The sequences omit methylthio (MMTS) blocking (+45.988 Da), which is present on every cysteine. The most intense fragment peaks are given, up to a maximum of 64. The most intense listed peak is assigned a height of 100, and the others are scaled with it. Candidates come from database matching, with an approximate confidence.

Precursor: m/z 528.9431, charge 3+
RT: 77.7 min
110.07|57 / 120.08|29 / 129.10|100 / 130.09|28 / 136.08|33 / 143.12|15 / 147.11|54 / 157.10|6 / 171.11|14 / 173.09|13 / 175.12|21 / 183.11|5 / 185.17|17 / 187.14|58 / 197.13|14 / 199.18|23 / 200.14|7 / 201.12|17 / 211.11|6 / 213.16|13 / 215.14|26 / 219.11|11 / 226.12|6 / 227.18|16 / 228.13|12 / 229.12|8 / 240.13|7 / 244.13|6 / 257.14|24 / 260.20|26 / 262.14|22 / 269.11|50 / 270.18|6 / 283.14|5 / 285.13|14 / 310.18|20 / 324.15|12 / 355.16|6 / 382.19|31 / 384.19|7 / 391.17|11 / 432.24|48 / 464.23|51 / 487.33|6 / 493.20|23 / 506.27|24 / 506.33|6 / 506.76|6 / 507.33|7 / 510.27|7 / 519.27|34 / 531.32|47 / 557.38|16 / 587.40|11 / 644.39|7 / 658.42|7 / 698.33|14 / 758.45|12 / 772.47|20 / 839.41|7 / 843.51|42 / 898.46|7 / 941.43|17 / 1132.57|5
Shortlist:
1. IKDPDEENIVGLDK (prob. 98%)
Modified residues: none
Mass error: +2.0 ppm
Source protein: Protein EFR3 (EFR3, Q03653)
Measured neutral mass: 1583.807 Da
Residues the ladder does not order: I1-E6, G11-L12
Matched peaks:
y1-H2O	129.10
y1-NH3	130.09
y1	147.11
y2-H2O	244.13
y2	262.14
y4	432.24
y5	531.32
y6	644.39
b6	698.33
y7	758.45
b8	941.43

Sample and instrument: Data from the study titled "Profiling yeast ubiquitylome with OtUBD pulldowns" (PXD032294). Organism of origin: Saccharomyces cerevisiae. Cleavage enzyme: trypsin. Instrument for these spectra: Q Exactive.